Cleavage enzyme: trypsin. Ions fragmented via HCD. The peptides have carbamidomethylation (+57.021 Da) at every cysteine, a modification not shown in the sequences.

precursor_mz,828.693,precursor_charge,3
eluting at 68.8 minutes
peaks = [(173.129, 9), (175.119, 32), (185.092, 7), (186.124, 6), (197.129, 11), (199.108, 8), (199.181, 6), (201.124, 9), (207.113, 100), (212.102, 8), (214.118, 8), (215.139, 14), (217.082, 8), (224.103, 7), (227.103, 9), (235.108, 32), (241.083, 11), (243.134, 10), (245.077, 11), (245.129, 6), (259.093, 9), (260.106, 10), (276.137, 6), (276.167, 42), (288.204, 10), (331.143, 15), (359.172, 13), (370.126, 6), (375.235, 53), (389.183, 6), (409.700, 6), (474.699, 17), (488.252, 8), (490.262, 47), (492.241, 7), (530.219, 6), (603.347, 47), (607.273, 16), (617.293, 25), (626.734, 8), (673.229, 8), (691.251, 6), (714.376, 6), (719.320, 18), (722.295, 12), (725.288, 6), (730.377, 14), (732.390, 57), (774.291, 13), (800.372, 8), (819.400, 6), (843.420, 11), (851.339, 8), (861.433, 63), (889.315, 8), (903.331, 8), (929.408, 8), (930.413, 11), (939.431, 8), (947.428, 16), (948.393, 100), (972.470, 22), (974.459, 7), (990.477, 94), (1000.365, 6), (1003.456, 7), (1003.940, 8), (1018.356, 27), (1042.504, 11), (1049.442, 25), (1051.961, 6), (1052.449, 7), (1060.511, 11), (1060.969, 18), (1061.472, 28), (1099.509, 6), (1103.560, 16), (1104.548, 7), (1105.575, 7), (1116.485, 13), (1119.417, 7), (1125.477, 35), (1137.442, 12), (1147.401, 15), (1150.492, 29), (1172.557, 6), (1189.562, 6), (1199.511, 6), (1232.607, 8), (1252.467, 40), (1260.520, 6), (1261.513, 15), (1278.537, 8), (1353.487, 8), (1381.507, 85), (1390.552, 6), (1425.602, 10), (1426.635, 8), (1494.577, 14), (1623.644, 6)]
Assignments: y1 (175.119), y2 (288.204), y3 (375.235), y4 (490.262), y5 (603.347), y6 (732.390), y7 (861.433), y8 (990.477), y9 (1103.560), y10 (1232.607), y16^2 (1003.456), y17^2 (1060.969), y18^2 (1125.477), b2 (235.108), b9 (1137.442), b10 (1252.467), b10^2 (626.734), b11 (1381.507), b11^2 (691.251), b12 (1494.577), b13 (1623.644), y6-H2O (714.376), y7-H2O (843.420), y8-H2O (972.470), y15-NH3^2 (930.413), y17-H2O^2 (1051.961), y17-NH3^2 (1052.449), y18-H2O^2 (1116.485), b9-H2O (1119.417), a2 (207.113), int. SI-CO (173.129), int. SI (201.124), int. EI-CO (215.139), int. ED-CO (217.082), int. EE-H2O (241.083), int. EI (243.134), int. ED (245.077), int. EE (259.093), int. EDRE (530.219), y17^2+i (1061.472)
Top candidate: SFEDEDREEDEIEEELDSIR
Confidence in the match: 99%
Other candidates: none in contention
Chemical formula: C101H154N26O47 | Monoisotopic mass: 2483.0460 Da | Share of listed intensity explained: 58% | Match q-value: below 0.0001 | Precursor neutral mass: 2483.057 Da | Stretches of unproven order: S1-F2, E5-E9